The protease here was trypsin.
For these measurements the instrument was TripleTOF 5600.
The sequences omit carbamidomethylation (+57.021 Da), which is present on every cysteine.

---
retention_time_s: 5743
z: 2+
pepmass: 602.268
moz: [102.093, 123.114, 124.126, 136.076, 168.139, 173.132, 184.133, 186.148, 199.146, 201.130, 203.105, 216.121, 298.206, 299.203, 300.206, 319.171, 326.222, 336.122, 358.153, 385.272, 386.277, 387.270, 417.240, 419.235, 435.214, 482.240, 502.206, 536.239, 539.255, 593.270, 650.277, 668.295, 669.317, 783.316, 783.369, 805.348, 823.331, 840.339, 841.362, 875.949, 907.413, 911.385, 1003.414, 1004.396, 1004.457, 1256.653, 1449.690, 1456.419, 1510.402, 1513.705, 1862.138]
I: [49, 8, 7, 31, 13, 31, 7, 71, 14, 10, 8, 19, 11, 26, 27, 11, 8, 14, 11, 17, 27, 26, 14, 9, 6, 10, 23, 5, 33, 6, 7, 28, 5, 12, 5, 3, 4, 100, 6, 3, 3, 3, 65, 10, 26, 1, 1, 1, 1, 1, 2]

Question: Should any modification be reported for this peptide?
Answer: No, there is none to report.

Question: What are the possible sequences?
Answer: SLYGDEGYGSR 99%

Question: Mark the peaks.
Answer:
  136.076 imm. Y
  319.171 y3
  482.240 y4
  502.206 y9(2+)
  536.239 b5
  539.255 y5
  593.270 prec-H2O(2+)
  650.277 y6-H2O
  668.295 y6
  783.316 y7
  823.331 y8-NH3
  840.339 y8
  1003.414 y9

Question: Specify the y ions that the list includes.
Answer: y3, y4, y5, y6, y7, y8 and y9.

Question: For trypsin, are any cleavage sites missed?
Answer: It has none.